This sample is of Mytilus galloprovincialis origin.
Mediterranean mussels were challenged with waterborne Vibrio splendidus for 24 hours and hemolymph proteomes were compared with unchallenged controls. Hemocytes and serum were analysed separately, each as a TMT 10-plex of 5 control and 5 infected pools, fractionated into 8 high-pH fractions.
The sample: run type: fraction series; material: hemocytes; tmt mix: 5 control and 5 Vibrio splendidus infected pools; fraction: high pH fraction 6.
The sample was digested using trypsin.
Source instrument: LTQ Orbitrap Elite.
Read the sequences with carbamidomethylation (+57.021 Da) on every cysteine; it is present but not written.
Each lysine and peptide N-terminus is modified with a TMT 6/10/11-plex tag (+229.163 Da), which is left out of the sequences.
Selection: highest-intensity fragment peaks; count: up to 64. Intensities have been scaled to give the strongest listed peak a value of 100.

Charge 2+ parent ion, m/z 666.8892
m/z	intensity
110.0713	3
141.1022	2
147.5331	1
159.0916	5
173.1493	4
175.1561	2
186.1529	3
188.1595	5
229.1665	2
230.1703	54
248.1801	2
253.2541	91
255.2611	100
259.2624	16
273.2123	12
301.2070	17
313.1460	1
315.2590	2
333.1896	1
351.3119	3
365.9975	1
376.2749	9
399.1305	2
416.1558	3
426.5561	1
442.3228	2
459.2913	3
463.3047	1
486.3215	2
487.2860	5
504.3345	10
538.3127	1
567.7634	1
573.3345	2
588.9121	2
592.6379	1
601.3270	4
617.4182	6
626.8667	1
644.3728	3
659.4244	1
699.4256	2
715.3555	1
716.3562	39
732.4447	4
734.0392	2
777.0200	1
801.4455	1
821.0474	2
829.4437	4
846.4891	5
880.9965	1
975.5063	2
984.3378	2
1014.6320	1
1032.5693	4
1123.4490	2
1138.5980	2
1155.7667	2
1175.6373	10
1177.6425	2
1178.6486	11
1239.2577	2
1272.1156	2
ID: AWNDIQK
Posterior probability: 0.99
Modified residues: only the fixed ones; Monoisotopic mass: 1331.7603 Da; Matched intensity: 38%; Bonds covered: 6 of 6; Residues the ladder does not order: none
Interpreted peaks: 159.0916 W immonium, 230.1703 tag ion, 273.2123 a1, 301.2070 b1, 376.2749 y1, 416.1558 internal WND, 459.2913 a2, 486.3215 y2-H2O, 487.2860 b2, 504.3345 y2, 573.3345 a3, 601.3270 b3, 617.4182 y3, 716.3562 b4, 732.4447 y4, 801.4455 a5, 829.4437 b5, 846.4891 y5, 1032.5693 y6